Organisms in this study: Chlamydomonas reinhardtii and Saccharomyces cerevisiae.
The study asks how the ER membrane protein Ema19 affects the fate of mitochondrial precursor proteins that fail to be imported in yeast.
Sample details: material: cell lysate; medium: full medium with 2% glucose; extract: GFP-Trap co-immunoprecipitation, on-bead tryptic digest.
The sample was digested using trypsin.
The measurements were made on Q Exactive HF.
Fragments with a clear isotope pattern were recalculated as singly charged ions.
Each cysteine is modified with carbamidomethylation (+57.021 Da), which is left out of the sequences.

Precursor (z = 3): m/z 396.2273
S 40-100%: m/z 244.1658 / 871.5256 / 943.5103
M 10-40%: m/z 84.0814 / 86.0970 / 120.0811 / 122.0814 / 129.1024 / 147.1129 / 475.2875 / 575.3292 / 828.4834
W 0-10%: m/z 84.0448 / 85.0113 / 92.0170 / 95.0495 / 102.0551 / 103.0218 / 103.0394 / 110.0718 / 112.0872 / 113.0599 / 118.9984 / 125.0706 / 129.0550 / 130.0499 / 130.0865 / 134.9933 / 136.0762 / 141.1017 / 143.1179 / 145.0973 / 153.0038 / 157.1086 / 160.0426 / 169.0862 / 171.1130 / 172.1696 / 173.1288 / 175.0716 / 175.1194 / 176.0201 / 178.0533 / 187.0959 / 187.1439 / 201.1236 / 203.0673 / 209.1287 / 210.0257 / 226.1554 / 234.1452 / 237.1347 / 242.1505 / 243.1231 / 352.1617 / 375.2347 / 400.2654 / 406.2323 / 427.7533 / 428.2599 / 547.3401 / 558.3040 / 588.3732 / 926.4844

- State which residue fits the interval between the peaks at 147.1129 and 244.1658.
  Gap of 97.0529 observed, consistent with residue mass 97.0528 for proline (P).

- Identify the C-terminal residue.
  K, that is, lysine.

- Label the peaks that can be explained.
  147.1129 = y(1) +K, 244.1658 = y(2) +P, 428.2599 = b(4), 575.3292 = b(5) +F, 828.4834 = b(7) +PR, 943.5103 = b(8) +D, 129.1024 = y(1)-H2O, 130.0865 = y(1)-NH3, 226.1554 = y(2)-H2O, 558.3040 = b(5)-NH3, 406.2323 = b(7)-NH3^2, 926.4844 = b(8)-NH3, 400.2654 = a(4), 173.1288 = SL-CO internal, 201.1236 = SL internal, 84.0814 = imm(K-NH3), 86.0970 = imm(L/I), 112.0872 = imm(R-NH3), 120.0811 = imm(F)

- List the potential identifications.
  RASLFPRDPK
Confidence: 99%

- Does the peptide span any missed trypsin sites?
  2 in total, after R1 and R7.

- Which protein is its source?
  Aspartate--tRNA ligase, cytoplasmic (DPS1, P04802, Saccharomyces cerevisiae), residues 544 to 553.

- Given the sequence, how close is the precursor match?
  The deviation from the calculated m/z of 396.2279 is -1.5 ppm.